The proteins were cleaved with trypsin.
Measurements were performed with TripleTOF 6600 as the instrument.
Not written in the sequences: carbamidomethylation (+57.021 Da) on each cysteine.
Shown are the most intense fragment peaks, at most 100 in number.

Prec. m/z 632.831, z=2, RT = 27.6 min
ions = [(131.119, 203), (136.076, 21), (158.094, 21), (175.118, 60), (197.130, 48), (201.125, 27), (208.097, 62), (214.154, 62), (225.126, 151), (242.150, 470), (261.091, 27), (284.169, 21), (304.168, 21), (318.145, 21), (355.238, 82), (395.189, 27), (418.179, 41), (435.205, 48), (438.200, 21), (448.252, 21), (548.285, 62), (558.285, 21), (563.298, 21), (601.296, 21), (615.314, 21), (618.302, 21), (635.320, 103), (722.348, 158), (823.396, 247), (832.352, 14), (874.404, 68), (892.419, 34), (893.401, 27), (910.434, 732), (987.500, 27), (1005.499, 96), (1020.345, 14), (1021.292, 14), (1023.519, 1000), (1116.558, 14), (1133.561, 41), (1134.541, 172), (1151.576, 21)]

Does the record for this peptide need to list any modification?
No modifications to list.

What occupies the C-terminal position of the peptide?
Arginine [R].

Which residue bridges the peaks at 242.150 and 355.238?
The residue matching the gap of 113.088 is leucine or isoleucine (L/I), residue mass 113.084.

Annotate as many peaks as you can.
175.118 y1+ +R
435.205 y3+ +ME
548.285 y4+ +L
635.320 y5+ +S
722.348 y6+ +S
823.396 y7+ +T
910.434 y8+ +S
1023.519 y9+ +L
1151.576 y10+ +Q
242.150 b2+ +LQ
355.238 b3+ +L
158.094 y1-NH3+
418.179 y3-NH3+
618.302 y5-NH3+
892.419 y8-H2O+
893.401 y8-NH3+
1005.499 y9-H2O+
1133.561 y10-H2O+
1134.541 y10-NH3+
225.126 b2-NH3+
214.154 a2+
201.125 internal LS
261.091 internal ME

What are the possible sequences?
1. LQLSTSSLMER [99%]

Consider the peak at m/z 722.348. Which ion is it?
The peak at m/z 722.348 belongs to y6+, i.e. the last 6 residues (SSLMER), charge 1+.

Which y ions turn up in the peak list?
y1, y3, y4, y5, y6, y7, y8, y9 and y10.